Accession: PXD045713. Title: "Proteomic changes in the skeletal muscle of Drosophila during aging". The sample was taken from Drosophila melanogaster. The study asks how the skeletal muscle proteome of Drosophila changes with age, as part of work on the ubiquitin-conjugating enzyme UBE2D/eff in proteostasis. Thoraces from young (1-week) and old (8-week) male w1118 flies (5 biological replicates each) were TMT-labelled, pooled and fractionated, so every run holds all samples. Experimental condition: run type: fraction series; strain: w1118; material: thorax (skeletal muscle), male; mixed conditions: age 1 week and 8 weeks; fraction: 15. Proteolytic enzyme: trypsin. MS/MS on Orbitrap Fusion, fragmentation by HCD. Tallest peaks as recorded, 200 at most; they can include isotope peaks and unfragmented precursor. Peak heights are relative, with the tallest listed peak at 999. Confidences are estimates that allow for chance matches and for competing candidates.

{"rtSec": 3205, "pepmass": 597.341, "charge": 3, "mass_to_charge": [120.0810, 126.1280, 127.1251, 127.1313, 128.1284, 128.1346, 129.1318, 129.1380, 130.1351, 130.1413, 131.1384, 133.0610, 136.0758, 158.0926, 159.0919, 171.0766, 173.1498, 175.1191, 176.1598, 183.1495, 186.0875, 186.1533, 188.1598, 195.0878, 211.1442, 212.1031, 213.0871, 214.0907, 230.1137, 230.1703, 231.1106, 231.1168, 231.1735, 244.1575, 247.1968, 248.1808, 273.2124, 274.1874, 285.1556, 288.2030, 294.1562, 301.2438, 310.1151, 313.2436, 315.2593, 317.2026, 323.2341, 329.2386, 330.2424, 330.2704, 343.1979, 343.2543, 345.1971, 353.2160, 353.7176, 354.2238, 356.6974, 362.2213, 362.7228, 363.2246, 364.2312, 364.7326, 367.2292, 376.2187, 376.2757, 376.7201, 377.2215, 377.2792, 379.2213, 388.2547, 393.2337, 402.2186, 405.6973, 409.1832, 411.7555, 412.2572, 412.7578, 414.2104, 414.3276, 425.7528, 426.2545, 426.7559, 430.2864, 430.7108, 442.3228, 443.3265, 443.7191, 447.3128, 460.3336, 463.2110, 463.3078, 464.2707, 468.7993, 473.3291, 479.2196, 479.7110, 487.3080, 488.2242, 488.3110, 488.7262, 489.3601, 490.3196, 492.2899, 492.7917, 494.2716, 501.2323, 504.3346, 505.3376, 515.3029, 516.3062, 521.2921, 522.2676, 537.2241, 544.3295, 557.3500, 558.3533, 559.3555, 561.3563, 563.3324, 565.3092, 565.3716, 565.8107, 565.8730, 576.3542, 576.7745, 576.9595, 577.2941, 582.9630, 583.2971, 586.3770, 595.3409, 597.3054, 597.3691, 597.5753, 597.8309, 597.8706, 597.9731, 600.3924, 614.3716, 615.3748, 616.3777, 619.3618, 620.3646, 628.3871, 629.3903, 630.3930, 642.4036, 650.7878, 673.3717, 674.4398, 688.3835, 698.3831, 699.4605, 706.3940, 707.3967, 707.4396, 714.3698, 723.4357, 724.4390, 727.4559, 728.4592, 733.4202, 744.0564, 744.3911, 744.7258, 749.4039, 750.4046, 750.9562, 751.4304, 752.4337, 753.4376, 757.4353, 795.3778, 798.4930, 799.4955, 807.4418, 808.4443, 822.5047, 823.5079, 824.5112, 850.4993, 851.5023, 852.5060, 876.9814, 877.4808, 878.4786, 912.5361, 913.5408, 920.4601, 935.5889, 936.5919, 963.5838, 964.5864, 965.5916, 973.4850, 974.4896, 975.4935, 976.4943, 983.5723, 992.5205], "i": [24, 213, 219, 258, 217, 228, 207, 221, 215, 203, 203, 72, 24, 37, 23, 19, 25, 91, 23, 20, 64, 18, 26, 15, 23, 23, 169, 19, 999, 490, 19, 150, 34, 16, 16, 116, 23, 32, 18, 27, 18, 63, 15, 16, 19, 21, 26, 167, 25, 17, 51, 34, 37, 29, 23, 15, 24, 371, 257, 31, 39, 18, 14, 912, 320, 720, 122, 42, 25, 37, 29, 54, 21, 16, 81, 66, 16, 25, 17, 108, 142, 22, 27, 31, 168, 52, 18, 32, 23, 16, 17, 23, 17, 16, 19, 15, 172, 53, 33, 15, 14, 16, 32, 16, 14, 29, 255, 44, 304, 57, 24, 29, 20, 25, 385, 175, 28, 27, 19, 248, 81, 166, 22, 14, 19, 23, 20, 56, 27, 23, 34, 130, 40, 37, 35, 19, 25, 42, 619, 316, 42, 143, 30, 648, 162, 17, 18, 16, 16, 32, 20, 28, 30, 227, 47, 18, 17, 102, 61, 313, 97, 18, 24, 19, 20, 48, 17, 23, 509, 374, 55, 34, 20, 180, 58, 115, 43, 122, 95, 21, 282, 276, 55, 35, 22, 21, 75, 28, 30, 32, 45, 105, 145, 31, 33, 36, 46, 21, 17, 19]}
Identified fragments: 376.2757 y1 | 504.3346 y2 | 619.3618 y3 | 706.3940 y4 | 807.4418 y5 | 992.5205 y7 | 345.1971 b1 | 402.2186 b2 | 515.3029 b3 | 628.3871 b4 | 727.4559 b5 | 798.4930 b6 | 912.5361 b7 | 983.5723 b8 | 244.1575 y2-NH3++ | 688.3835 y4-H2O | 975.4935 y7-NH3 | 317.2026 a1 | 487.3080 a3 | 600.3924 a4 | 699.4605 a5 | 285.1556 internal VAN | 230.1703 intact tag | 126.1280 reporter ion | 127.1251 reporter ion | 127.1313 reporter ion | 128.1284 reporter ion | 128.1346 reporter ion | 129.1318 reporter ion | 129.1380 reporter ion | 130.1351 reporter ion | 130.1413 reporter ion | 131.1384 reporter ion | 231.1735 intact tag iso1 | 377.2792 y1 iso1 | 488.3110 a3 iso1 | 505.3376 y2 iso1 | 516.3062 b3 iso1 | 620.3646 y3 iso1 | 629.3903 b4 iso1 | 630.3930 b4 iso2 | 707.3967 y4 iso1 | 728.4592 b5 iso1 | 799.4955 b6 iso1 | 808.4443 y5 iso1 | 913.5408 b7 iso1 | 976.4943 y7-NH3 iso1
Best hit: (tmt)-DGILVANATSDQK(tmt) - almost certain, 99%
Molecular formula: C71[13C]8H134N18[15N]2O26 | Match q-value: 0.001 | Order not fixed by the main ion series: none